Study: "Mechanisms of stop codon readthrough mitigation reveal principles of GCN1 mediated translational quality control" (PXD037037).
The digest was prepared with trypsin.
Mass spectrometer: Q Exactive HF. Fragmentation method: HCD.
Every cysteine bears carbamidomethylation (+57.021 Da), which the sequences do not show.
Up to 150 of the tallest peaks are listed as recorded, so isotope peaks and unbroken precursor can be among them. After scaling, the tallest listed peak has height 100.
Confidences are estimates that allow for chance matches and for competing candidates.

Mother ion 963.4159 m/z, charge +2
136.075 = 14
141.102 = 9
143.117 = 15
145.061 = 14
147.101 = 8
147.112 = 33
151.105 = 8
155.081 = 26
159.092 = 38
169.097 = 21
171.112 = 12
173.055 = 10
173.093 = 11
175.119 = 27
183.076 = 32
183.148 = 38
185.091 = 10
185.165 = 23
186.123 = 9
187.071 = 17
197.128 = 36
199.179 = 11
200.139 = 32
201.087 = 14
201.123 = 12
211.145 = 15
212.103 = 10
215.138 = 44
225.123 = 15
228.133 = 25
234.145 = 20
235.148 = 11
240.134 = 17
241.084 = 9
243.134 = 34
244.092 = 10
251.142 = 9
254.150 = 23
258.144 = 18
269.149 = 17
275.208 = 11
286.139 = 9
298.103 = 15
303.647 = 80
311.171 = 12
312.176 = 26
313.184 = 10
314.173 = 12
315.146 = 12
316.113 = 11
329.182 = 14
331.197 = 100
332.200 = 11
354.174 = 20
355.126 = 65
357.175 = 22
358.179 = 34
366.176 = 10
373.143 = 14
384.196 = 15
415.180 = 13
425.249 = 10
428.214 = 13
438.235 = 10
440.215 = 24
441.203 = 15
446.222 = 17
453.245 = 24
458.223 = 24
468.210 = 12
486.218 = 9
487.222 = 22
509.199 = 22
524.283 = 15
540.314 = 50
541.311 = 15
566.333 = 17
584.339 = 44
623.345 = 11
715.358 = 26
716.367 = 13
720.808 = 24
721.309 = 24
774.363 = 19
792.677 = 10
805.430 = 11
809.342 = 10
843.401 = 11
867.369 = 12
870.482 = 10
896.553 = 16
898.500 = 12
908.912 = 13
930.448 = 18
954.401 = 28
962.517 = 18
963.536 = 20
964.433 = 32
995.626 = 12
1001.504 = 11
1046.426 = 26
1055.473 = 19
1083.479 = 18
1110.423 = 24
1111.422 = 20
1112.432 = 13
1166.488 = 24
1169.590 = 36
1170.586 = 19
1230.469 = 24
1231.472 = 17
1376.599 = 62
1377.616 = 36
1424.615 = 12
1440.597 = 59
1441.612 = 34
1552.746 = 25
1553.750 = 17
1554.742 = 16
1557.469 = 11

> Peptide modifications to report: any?
Yes, namely deamidation on N3 and oxidation on M8.

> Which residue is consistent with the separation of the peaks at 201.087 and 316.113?
Difference 115.026, in line with asparagine (N) with deamidation (residue mass 115.027).

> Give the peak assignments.
147.11 = y1+, 234.15 = y2+, 331.20 = y3+, 446.22 = y4+, 867.37 = y7+, 954.40 = y8+, 1230.47 = y10+, 1440.60 = y12+, 720.81 = y12++, 201.09 = b2+, 316.11 = b3+, 486.22 = b5+, 843.40 = b8+, 313.18 = y3-H2O+, 314.17 = y3-NH3+, 428.21 = y4-H2O+, 183.08 = b2-H2O+, 298.10 = b3-H2O+, 355.13 = b4-H2O+, 468.21 = b5-H2O+, 173.09 = a2+, 458.22 = a5+, 244.09 = int AN(deam)G, 286.14 = int N(deam)GL, 357.18 = int AN(deam)GL, 358.18 = int PIM(ox), 487.22 = int PIM(ox)E, 332.20 = y3+ isotope, 721.31 = y12++ isotope, 1231.47 = y10+ isotope, 1441.61 = y12+ isotope

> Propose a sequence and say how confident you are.
EAN(deam)GLPIM(ox)ESNCFDPSK
Certainty: near certain, 99%

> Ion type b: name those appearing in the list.
b2, b3, b5 and b8.

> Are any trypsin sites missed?
Zero missed sites.

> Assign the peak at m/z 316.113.
At m/z 316.113: b3+, corresponding to the first 3 residues (EAN), charge 1+.

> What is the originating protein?
NADH dehydrogenase [ubiquinone] 1 beta subcomplex subunit 11, mitochondrial (NDUFB11, Q9NX14, Homo sapiens), residues 130 to 146.